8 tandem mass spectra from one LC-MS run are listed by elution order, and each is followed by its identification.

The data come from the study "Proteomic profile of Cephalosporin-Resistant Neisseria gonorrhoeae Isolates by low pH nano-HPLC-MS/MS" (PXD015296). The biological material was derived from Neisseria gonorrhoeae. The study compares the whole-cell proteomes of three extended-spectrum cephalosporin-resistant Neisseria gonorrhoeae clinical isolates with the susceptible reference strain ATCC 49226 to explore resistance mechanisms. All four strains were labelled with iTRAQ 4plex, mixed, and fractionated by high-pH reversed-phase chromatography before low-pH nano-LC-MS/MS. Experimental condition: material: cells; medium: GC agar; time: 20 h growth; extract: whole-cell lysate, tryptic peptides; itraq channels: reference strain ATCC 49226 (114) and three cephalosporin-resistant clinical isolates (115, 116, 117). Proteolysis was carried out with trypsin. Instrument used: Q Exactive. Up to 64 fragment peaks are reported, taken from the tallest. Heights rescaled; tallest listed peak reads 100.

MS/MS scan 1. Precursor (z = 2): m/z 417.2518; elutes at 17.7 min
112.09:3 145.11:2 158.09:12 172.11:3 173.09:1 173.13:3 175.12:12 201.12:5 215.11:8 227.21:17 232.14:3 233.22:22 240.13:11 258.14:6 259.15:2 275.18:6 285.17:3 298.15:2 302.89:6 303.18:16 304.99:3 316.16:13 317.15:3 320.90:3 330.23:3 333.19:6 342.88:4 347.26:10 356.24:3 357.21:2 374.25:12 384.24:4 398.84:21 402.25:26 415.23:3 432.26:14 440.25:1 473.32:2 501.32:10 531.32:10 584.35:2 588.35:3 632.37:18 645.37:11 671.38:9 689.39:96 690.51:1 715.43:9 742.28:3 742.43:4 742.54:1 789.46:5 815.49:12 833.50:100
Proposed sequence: (+144.10)-GTVVTGR
Estimated probability: 99%
Error: +0.2 ppm
Observed mass: 832.489 Da
What each peak is:
112.09 3 Imm-R-NH3
145.11 2 intact tag
158.09 12 y1-NH3
172.11 3 unassigned
173.09 1 unassigned
173.13 3 unassigned
175.12 12 y1
201.12 5 unassigned
215.11 8 y2-NH3
227.21 17 unassigned
232.14 3 y2
233.22 22 unassigned
240.13 11 int VTG-H2O
258.14 6 int VTG
259.15 2 unassigned
275.18 6 a2
285.17 3 b2-H2O
298.15 2 unassigned
302.89 6 unassigned
303.18 16 b2
304.99 3 unassigned
316.16 13 y3-NH3
317.15 3 unassigned
320.90 3 unassigned
330.23 3 unassigned
333.19 6 y3
342.88 4 unassigned
347.26 10 unassigned
356.24 3 unassigned
357.21 2 int VVTG
374.25 12 a3
384.24 4 b3-H2O
398.84 21 unassigned
402.25 26 b3
415.23 3 y4-NH3
432.26 14 y4
440.25 1 unassigned
473.32 2 a4
501.32 10 b4
531.32 10 y5
584.35 2 b5-H2O
588.35 3 unassigned
632.37 18 y6
645.37 11 unassigned
671.38 9 unassigned
689.39 96 unassigned
690.51 1 unassigned
715.43 9 unassigned
742.28 3 unassigned
742.43 4 unassigned
742.54 1 unassigned
789.46 5 unassigned
815.49 12 unassigned
833.50 100 prec

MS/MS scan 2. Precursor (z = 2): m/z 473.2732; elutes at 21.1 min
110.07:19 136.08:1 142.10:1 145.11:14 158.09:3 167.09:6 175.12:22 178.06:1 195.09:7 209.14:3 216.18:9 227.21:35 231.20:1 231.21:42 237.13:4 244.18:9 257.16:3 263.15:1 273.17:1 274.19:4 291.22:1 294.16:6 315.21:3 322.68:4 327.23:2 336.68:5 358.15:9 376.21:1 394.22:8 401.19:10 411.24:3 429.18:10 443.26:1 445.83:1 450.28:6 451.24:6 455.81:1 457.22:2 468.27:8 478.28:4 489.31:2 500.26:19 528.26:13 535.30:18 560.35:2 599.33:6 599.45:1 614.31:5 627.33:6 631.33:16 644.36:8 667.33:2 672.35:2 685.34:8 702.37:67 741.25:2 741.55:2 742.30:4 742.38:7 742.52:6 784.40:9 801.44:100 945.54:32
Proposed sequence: (+144.10)-VAYGHVR
Estimated probability: 99%
Error: +0.5 ppm
Observed mass: 944.532 Da
What each peak is:
110.07 19 Imm-H
136.08 1 Imm-Y
142.10 1 unassigned
145.11 14 intact tag
158.09 3 y1-NH3
167.09 6 unassigned
175.12 22 y1
178.06 1 unassigned
195.09 7 unassigned
209.14 3 unassigned
216.18 9 a1
227.21 35 unassigned
231.20 1 unassigned
231.21 42 unassigned
237.13 4 unassigned
244.18 9 b1
257.16 3 y2-NH3
263.15 1 unassigned
273.17 1 unassigned
274.19 4 y2
291.22 1 unassigned
294.16 6 int GHV
315.21 3 b2
322.68 4 unassigned
327.23 2 unassigned
336.68 5 b5(2+)
358.15 9 int YGH
376.21 1 unassigned
394.22 8 y3-NH3
401.19 10 unassigned
411.24 3 y3
429.18 10 unassigned
443.26 1 unassigned
445.83 1 unassigned
450.28 6 a3
451.24 6 y4-NH3
455.81 1 unassigned
457.22 2 int YGHV
468.27 8 y4
478.28 4 b3
489.31 2 unassigned
500.26 19 unassigned
528.26 13 unassigned
535.30 18 b4
560.35 2 unassigned
599.33 6 unassigned
599.45 1 unassigned
614.31 5 y5-NH3
627.33 6 unassigned
631.33 16 y5
644.36 8 a5
667.33 2 unassigned
672.35 2 b5
685.34 8 y6-NH3
702.37 67 y6
741.25 2 unassigned
741.55 2 unassigned
742.30 4 unassigned
742.38 7 unassigned
742.52 6 unassigned
784.40 9 unassigned
801.44 100 unassigned
945.54 32 prec

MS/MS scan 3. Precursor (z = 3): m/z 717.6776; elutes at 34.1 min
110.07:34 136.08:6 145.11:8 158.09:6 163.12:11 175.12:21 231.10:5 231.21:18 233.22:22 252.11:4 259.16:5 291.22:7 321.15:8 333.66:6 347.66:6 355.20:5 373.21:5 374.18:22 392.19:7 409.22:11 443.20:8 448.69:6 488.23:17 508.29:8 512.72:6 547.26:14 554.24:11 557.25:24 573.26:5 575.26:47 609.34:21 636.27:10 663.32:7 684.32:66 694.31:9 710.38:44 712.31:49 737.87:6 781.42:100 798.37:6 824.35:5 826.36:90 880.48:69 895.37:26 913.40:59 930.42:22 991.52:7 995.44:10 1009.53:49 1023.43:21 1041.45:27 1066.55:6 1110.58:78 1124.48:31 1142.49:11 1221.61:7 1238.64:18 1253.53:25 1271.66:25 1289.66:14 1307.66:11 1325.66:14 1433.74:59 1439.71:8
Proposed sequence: (+144.10)-NDNSHNSQTEVATTVAYR
Estimated probability: 99%
Error: -0.0 ppm
Taxon: Neisseria gonorrhoeae
Observed mass: 2150.011 Da
What each peak is:
110.07 34 Imm-H
136.08 6 Imm-Y
145.11 8 unassigned
158.09 6 y1-NH3
163.12 11 unassigned
175.12 21 y1
231.10 5 int TE
231.21 18 unassigned
233.22 22 unassigned
252.11 4 int HN
259.16 5 b1
291.22 7 unassigned
321.15 8 y2-NH3
333.66 6 unassigned
347.66 6 b5-H2O(2+)
355.20 5 unassigned
373.21 5 int VATT
374.18 22 b2
392.19 7 y3-NH3
409.22 11 y3
443.20 8 unassigned
448.69 6 b7-NH3(2+)
488.23 17 b3
508.29 8 y4
512.72 6 b8-NH3(2+)
547.26 14 a4
554.24 11 unassigned
557.25 24 b4-H2O
573.26 5 unassigned
575.26 47 b4
609.34 21 y5
636.27 10 b10(2+)
663.32 7 unassigned
684.32 66 a5
694.31 9 b5-H2O
710.38 44 y6
712.31 49 b5
737.87 6 unassigned
781.42 100 y7
798.37 6 unassigned
824.35 5 unassigned
826.36 90 b6
880.48 69 y8
895.37 26 b7-H2O
913.40 59 b7
930.42 22 unassigned
991.52 7 y9-H2O
995.44 10 unassigned
1009.53 49 y9
1023.43 21 b8-H2O
1041.45 27 b8
1066.55 6 unassigned
1110.58 78 y10
1124.48 31 b9-H2O
1142.49 11 b9
1221.61 7 y11-NH3
1238.64 18 y11
1253.53 25 b10-H2O
1271.66 25 unassigned
1289.66 14 unassigned
1307.66 11 y12-H2O
1325.66 14 y12
1433.74 59 unassigned
1439.71 8 y13

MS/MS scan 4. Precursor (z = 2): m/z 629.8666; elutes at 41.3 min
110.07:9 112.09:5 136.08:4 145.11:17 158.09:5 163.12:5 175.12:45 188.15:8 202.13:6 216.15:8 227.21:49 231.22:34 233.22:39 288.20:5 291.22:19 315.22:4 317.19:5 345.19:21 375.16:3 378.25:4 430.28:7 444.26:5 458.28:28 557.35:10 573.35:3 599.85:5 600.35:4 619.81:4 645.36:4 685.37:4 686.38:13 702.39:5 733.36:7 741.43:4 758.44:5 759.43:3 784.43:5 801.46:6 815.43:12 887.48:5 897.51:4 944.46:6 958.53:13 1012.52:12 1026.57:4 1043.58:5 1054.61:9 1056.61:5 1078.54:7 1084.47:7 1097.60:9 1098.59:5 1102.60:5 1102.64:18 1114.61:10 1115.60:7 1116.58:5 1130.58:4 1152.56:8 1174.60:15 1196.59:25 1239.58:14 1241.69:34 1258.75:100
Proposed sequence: (+144.10)-AELVEEIRR
Estimated probability: 99%
Error: +1.9 ppm
Observed mass: 1257.719 Da
What each peak is:
110.07 9 unassigned
112.09 5 Imm-R-NH3
136.08 4 unassigned
145.11 17 intact tag
158.09 5 y1-NH3
163.12 5 unassigned
175.12 45 y1
188.15 8 a1
202.13 6 unassigned
216.15 8 b1
227.21 49 unassigned
231.22 34 unassigned
233.22 39 unassigned
288.20 5 unassigned
291.22 19 unassigned
315.22 4 unassigned
317.19 5 a2
345.19 21 b2
375.16 3 unassigned
378.25 4 unassigned
430.28 7 a3
444.26 5 unassigned
458.28 28 b3
557.35 10 b4
573.35 3 y4
599.85 5 unassigned
600.35 4 unassigned
619.81 4 unassigned
645.36 4 unassigned
685.37 4 y5-NH3
686.38 13 b5
702.39 5 y5
733.36 7 unassigned
741.43 4 unassigned
758.44 5 unassigned
759.43 3 unassigned
784.43 5 y6-NH3
801.46 6 y6
815.43 12 b6
887.48 5 unassigned
897.51 4 y7-NH3
944.46 6 unassigned
958.53 13 unassigned
1012.52 12 unassigned
1026.57 4 y8-NH3
1043.58 5 y8
1054.61 9 unassigned
1056.61 5 unassigned
1078.54 7 unassigned
1084.47 7 unassigned
1097.60 9 unassigned
1098.59 5 unassigned
1102.60 5 unassigned
1102.64 18 unassigned
1114.61 10 unassigned
1115.60 7 unassigned
1116.58 5 unassigned
1130.58 4 unassigned
1152.56 8 unassigned
1174.60 15 unassigned
1196.59 25 unassigned
1239.58 14 unassigned
1241.69 34 unassigned
1258.75 100 unassigned

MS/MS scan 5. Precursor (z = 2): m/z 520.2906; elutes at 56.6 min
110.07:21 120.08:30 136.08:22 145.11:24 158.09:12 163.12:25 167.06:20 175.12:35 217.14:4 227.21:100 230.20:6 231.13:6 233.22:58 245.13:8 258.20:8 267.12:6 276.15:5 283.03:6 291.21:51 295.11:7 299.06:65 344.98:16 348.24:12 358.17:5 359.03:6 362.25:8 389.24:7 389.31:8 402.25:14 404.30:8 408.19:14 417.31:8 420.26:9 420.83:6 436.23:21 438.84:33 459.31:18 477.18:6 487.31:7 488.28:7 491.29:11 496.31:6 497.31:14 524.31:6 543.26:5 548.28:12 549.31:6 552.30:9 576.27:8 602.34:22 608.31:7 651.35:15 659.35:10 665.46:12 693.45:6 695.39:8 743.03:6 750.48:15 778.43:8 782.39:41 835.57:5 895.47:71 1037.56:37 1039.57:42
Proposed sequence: (+144.10)-LMYLAER
Estimated probability: 95%
Error: +1.2 ppm
Observed mass: 1038.567 Da
What each peak is:
110.07 21 unassigned
120.08 30 unassigned
136.08 22 Imm-Y
145.11 24 intact tag
158.09 12 y1-NH3
163.12 25 unassigned
167.06 20 unassigned
175.12 35 y1
217.14 4 unassigned
227.21 100 unassigned
230.20 6 a1
231.13 6 unassigned
233.22 58 unassigned
245.13 8 unassigned
258.20 8 b1
267.12 6 unassigned
276.15 5 unassigned
283.03 6 unassigned
291.21 51 unassigned
295.11 7 unassigned
299.06 65 unassigned
344.98 16 unassigned
348.24 12 unassigned
358.17 5 y3-NH3
359.03 6 unassigned
362.25 8 unassigned
389.24 7 b2
389.31 8 unassigned
402.25 14 unassigned
404.30 8 unassigned
408.19 14 unassigned
417.31 8 unassigned
420.26 9 unassigned
420.83 6 unassigned
436.23 21 unassigned
438.84 33 unassigned
459.31 18 unassigned
477.18 6 unassigned
487.31 7 unassigned
488.28 7 y4
491.29 11 unassigned
496.31 6 unassigned
497.31 14 unassigned
524.31 6 a3
543.26 5 unassigned
548.28 12 unassigned
549.31 6 unassigned
552.30 9 b3
576.27 8 unassigned
602.34 22 unassigned
608.31 7 unassigned
651.35 15 y5
659.35 10 unassigned
665.46 12 unassigned
693.45 6 unassigned
695.39 8 unassigned
743.03 6 unassigned
750.48 15 unassigned
778.43 8 unassigned
782.39 41 y6
835.57 5 unassigned
895.47 71 unassigned
1037.56 37 unassigned
1039.57 42 prec

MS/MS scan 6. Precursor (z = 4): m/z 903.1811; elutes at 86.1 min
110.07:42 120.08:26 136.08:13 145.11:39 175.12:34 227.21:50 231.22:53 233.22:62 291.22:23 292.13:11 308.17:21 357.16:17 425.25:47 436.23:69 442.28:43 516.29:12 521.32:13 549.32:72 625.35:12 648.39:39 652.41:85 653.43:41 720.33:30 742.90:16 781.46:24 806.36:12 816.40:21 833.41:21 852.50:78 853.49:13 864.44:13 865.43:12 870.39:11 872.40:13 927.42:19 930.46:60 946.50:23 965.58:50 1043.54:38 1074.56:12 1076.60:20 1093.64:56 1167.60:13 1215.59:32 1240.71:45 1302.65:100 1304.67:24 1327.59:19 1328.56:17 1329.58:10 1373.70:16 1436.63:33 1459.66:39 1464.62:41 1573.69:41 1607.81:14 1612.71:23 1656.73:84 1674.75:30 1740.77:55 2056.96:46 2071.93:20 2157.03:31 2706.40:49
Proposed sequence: (+144.10)-AVGGSHYNIGDEDNTASGLSFAPMQLIQNTSDR
Estimated probability: 99%
Error: +0.8 ppm
Taxon: Neisseria gonorrhoeae
Observed mass: 3608.695 Da
What each peak is:
110.07 42 Imm-H
120.08 26 Imm-F
136.08 13 Imm-Y
145.11 39 intact tag
175.12 34 y1
227.21 50 unassigned
231.22 53 unassigned
233.22 62 unassigned
291.22 23 unassigned
292.13 11 unassigned
308.17 21 unassigned
357.16 17 int PMQ
425.25 47 unassigned
436.23 69 unassigned
442.28 43 unassigned
516.29 12 b5
521.32 13 unassigned
549.32 72 unassigned
625.35 12 unassigned
648.39 39 unassigned
652.41 85 unassigned
653.43 41 unassigned
720.33 30 y6
742.90 16 unassigned
781.46 24 unassigned
806.36 12 unassigned
816.40 21 b7
833.41 21 y7
852.50 78 unassigned
853.49 13 unassigned
864.44 13 unassigned
865.43 12 unassigned
870.39 11 unassigned
872.40 13 unassigned
927.42 19 unassigned
930.46 60 b8
946.50 23 y8
965.58 50 unassigned
1043.54 38 b9
1074.56 12 y9
1076.60 20 unassigned
1093.64 56 unassigned
1167.60 13 unassigned
1215.59 32 b11
1240.71 45 unassigned
1302.65 100 y11
1304.67 24 unassigned
1327.59 19 b12-NH3
1328.56 17 unassigned
1329.58 10 unassigned
1373.70 16 y12
1436.63 33 unassigned
1459.66 39 b13
1464.62 41 unassigned
1573.69 41 b14
1607.81 14 y14
1612.71 23 unassigned
1656.73 84 b15-H2O
1674.75 30 b15
1740.77 55 unassigned
2056.96 46 unassigned
2071.93 20 b20-H2O
2157.03 31 unassigned
2706.40 49 unassigned
Apparently also in the isolation window: (+144.10)-YQIVGC(+57.02)TMDDHFQIAEPIPGIR, charge 3, m/z 902.11; its peaks: b2 436.23, y4 442.28, b3 549.32, b4 648.39, y6 652.41, y7 781.46, y8 852.50, y9 965.58, y11 1240.71, y18 2056.96

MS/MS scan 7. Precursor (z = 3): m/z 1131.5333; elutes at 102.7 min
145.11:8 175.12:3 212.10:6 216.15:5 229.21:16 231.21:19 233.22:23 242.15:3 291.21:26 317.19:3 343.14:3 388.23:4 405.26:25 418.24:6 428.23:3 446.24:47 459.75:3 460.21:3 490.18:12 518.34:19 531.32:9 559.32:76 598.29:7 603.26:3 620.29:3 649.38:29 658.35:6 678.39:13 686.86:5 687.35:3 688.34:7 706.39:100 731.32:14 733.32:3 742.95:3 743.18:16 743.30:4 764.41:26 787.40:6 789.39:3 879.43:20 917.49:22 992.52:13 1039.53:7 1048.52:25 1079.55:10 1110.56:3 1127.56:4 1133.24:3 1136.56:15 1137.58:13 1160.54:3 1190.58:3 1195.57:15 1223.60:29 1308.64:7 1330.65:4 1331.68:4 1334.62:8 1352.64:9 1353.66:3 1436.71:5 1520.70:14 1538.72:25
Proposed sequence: (+144.10)-ATELFPNMM(+15.99)LQMSSIGEESGSLDDMLNK(+144.10)
Estimated probability: 98%
Error: -3.5 ppm
Taxon: Neisseria gonorrhoeae
Observed mass: 3391.578 Da
What each peak is:
145.11 8 intact tag
175.12 3 unassigned
212.10 6 int PN
216.15 5 b1
229.21 16 unassigned
231.21 19 unassigned
233.22 23 unassigned
242.15 3 int LQ
291.21 26 y1
317.19 3 b2
343.14 3 int PNM
388.23 4 y2-NH3
405.26 25 y2
418.24 6 a3
428.23 3 b3-H2O
446.24 47 b3
459.75 3 unassigned
460.21 3 unassigned
490.18 12 int PNMM(+15.99)
518.34 19 y3
531.32 9 a4
559.32 76 b4
598.29 7 unassigned
603.26 3 int PNMM(+15.99)L
620.29 3 unassigned
649.38 29 y4
658.35 6 unassigned
678.39 13 a5
686.86 5 unassigned
687.35 3 unassigned
688.34 7 unassigned
706.39 100 b5
731.32 14 unassigned
733.32 3 unassigned
742.95 3 unassigned
743.18 16 unassigned
743.30 4 unassigned
764.41 26 y5
787.40 6 unassigned
789.39 3 unassigned
879.43 20 y6
917.49 22 b7
992.52 13 y7
1039.53 7 unassigned
1048.52 25 b8
1079.55 10 y8
1110.56 3 unassigned
1127.56 4 unassigned
1133.24 3 unassigned
1136.56 15 y9
1137.58 13 unassigned
1160.54 3 unassigned
1190.58 3 unassigned
1195.57 15 b9
1223.60 29 y10
1308.64 7 b10
1330.65 4 unassigned
1331.68 4 unassigned
1334.62 8 y11-H2O
1352.64 9 y11
1353.66 3 unassigned
1436.71 5 b11
1520.70 14 y13-H2O
1538.72 25 y13

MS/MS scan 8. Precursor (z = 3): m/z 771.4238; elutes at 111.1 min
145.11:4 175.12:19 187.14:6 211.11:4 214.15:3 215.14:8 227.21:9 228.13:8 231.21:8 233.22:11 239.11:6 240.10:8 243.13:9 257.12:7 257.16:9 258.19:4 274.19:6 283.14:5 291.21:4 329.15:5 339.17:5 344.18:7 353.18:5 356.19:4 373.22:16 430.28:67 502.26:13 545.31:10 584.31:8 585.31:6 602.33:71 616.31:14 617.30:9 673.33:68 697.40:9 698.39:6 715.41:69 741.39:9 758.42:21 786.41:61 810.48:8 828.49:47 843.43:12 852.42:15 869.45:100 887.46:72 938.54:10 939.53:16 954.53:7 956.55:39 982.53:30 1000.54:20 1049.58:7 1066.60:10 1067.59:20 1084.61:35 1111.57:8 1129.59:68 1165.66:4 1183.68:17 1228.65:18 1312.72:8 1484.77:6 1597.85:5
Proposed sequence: (+144.10)-LDENGLTLEVQQLLGDGVVR
Estimated probability: 99%
Error: -0.4 ppm
Taxon: Neisseria gonorrhoeae
Observed mass: 2311.250 Da
What each peak is:
145.11 4 intact tag
175.12 19 y1
187.14 6 int LT-CO
211.11 4 unassigned
214.15 3 unassigned
215.14 8 int LT
227.21 9 unassigned
228.13 8 int VQ
231.21 8 unassigned
233.22 11 unassigned
239.11 6 unassigned
240.10 8 unassigned
243.13 9 int LE
257.12 7 int QQ
257.16 9 y2-NH3
258.19 4 b1
274.19 6 y2
283.14 5 unassigned
291.21 4 unassigned
329.15 5 int GDGV
339.17 5 unassigned
344.18 7 int TLE
353.18 5 unassigned
356.19 4 int VQQ
373.22 16 b2
430.28 67 y4
502.26 13 b3
545.31 10 y5
584.31 8 y6-H2O
585.31 6 unassigned
602.33 71 y6
616.31 14 b4
617.30 9 unassigned
673.33 68 b5
697.40 9 y7-H2O
698.39 6 unassigned
715.41 69 y7
741.39 9 unassigned
758.42 21 a6
786.41 61 b6
810.48 8 y8-H2O
828.49 47 y8
843.43 12 unassigned
852.42 15 unassigned
869.45 100 b7-H2O
887.46 72 b7
938.54 10 y9-H2O
939.53 16 y9-NH3
954.53 7 unassigned
956.55 39 y9
982.53 30 b8-H2O
1000.54 20 b8
1049.58 7 unassigned
1066.60 10 y10-H2O
1067.59 20 y10-NH3
1084.61 35 y10
1111.57 8 b9-H2O
1129.59 68 b9
1165.66 4 y11-H2O
1183.68 17 y11
1228.65 18 b10
1312.72 8 y12
1484.77 6 b12
1597.85 5 b13